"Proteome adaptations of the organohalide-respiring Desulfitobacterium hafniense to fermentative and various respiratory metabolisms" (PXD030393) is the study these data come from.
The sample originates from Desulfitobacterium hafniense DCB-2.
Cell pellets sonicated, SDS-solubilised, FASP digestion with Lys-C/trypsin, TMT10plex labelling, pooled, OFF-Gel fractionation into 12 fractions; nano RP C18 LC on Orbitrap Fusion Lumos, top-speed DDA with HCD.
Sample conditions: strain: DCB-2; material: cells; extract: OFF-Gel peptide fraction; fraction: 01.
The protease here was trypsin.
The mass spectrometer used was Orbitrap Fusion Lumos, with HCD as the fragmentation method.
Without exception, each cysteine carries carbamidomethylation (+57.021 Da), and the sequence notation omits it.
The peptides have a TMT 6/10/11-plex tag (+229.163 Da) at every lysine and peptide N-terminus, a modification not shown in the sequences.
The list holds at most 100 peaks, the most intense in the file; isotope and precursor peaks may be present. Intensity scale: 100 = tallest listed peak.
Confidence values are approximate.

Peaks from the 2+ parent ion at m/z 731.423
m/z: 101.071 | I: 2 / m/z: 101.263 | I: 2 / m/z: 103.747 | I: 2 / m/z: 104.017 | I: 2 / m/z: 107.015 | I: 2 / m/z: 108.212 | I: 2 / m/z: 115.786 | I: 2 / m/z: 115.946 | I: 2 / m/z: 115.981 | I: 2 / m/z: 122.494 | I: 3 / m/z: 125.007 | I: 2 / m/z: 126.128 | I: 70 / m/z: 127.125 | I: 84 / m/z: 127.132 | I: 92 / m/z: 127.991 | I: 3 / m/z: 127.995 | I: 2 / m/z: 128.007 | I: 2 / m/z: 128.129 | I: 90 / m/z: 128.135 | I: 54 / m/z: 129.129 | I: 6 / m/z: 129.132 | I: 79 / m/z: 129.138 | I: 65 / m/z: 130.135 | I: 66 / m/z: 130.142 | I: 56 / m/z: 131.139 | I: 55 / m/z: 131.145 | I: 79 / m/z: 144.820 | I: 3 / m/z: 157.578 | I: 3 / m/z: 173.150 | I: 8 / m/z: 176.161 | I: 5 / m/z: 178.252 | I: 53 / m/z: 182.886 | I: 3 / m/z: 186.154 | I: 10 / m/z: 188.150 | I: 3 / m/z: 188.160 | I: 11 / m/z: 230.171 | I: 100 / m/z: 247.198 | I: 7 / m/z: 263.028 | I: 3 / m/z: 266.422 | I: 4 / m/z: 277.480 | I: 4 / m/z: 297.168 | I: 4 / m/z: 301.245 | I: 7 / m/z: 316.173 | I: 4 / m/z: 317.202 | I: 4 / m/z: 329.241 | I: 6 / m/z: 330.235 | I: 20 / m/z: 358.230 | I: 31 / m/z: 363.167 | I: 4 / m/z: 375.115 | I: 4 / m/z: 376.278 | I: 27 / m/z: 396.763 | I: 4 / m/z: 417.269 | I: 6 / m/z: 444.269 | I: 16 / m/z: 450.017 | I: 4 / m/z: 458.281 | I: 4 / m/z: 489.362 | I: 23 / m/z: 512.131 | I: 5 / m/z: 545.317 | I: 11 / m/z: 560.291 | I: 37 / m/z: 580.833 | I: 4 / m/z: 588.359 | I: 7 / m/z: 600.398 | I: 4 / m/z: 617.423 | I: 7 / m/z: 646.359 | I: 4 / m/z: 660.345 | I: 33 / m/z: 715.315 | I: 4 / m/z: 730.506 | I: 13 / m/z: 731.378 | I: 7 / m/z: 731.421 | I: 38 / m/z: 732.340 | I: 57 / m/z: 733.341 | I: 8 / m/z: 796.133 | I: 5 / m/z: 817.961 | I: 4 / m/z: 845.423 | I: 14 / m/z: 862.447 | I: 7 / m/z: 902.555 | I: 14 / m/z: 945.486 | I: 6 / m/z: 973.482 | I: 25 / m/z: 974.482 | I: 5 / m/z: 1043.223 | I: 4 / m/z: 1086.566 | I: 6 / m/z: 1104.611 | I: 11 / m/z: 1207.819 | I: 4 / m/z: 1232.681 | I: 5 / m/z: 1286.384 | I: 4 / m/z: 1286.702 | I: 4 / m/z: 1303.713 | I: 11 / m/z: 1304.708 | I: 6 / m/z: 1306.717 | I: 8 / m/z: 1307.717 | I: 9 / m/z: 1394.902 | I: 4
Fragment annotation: 376.278 [y1 +K], 489.362 [y2 +L], 617.423 [y3 +Q], 902.555 [y6 +GDL], 1104.611 [y8 +SD], 358.230 [b1 +Q], 560.291 [b3 +SD], 845.423 [b6 +GDL], 973.482 [b7 +Q], 1086.566 [b8 +L], 600.398 [y3-NH3], 715.315 [b5-NH3], 330.235 [a1], 417.269 [a2], 945.486 [a7], 731.421 [precursor 2+], 375.115 [internal-SDGD], 101.071 [immonium Q], 230.171 [intact tag], 126.128 [tag reporter], 127.125 [tag reporter], 127.132 [tag reporter], 128.129 [tag reporter], 128.135 [tag reporter], 129.129 [tag reporter], 129.132 [tag reporter], 129.138 [tag reporter], 130.135 [tag reporter], 130.142 [tag reporter], 131.139 [tag reporter], 131.145 [tag reporter], 974.482 [b7 isotope]
ID: QSDGDLQLK
Estimated probability: 0.99
Other candidates: nothing close
Elemental formula: C57[13C]8H110N14[15N]2O21; Explained intensity: 73%; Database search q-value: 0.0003; Observed mass: 1460.831 Da